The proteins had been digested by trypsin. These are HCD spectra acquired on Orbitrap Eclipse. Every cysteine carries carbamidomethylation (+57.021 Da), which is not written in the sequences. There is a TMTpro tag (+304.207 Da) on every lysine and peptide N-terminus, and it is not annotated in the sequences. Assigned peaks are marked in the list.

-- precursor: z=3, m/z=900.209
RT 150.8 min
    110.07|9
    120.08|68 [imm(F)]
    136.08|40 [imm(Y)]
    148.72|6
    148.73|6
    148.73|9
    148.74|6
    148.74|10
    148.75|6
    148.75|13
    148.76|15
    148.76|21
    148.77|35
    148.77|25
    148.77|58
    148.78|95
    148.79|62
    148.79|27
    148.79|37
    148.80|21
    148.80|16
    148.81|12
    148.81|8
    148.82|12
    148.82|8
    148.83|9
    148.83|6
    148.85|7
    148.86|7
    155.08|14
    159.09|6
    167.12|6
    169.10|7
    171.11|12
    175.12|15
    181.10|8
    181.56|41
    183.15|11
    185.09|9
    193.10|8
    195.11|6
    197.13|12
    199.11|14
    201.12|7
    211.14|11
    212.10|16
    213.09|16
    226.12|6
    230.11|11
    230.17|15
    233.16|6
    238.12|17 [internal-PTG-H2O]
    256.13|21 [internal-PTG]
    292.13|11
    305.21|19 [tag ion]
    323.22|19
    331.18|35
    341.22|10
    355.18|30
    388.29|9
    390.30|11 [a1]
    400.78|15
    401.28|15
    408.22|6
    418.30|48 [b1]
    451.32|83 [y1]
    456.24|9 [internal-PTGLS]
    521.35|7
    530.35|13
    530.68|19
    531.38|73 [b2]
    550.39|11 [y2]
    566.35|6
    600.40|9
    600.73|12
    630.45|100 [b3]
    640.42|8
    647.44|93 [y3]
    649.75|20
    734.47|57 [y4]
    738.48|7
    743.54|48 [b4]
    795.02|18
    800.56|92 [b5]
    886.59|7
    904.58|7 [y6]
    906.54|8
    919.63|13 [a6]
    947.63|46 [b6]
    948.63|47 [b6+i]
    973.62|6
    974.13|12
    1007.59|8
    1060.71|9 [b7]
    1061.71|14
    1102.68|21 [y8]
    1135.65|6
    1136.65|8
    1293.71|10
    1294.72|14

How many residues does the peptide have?
20 residues in total.

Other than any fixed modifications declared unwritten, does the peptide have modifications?
Negative.

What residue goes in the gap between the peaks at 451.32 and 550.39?
The match is valine (V): gap 99.07, residue mass 99.07.

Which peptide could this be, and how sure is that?
LIVIGFISGYQTPTGLSPVK (0.99)

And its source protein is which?
Prostaglandin reductase 3 (PTGR3, Q8N4Q0), residues 266 to 285.

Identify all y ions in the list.
y1, y2, y3, y4, y6 and y8.

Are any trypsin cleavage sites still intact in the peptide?
Zero missed sites.